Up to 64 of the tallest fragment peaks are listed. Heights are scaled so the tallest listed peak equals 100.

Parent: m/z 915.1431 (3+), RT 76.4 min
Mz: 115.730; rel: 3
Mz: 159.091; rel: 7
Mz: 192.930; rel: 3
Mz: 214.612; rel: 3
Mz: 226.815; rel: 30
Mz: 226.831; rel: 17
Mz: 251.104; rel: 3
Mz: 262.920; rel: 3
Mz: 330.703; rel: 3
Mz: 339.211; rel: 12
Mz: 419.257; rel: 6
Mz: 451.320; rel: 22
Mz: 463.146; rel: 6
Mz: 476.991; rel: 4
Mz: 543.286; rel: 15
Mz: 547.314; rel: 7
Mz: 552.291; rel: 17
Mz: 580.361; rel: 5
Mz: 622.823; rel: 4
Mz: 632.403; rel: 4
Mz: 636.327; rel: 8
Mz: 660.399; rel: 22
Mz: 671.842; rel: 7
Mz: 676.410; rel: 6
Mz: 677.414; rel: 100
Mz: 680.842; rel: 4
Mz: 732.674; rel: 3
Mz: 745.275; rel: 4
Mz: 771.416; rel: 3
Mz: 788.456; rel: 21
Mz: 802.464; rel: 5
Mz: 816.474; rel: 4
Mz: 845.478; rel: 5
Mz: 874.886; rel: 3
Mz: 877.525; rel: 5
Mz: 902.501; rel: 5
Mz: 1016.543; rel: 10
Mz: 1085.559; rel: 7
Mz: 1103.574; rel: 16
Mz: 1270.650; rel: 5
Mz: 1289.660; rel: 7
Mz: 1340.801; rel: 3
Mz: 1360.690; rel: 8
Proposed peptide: [TMTpro]-NAGLQGGNSWAIYDDSLPEK[TMTpro] (confident)
Calculated monoisotopic mass: 2742.4110 Da
Intensity explained: 63%
Backbone bonds with an ion: 15 of 19
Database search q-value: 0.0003
Neutral mass: 2742.407 Da
Residues whose order the peaks leave open: A2-G3, Y13-D15, S16-L17
Labelled peaks:
- y1, 451.320
- y2, 580.361
- y3, 677.414
- y3++, 339.211
- y5, 877.525
- y8, 1270.650
- b1, 419.257
- b3, 547.314
- b4, 660.399
- b5, 788.456
- b6, 845.478
- b7, 902.501
- b8, 1016.543
- b9, 1103.574
- b10, 1289.660
- b11, 1360.690
- b9-H2O, 1085.559
- a4, 632.403
- W immonium, 159.091

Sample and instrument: Digestion protease: trypsin. The measurements were made on Orbitrap Fusion Lumos.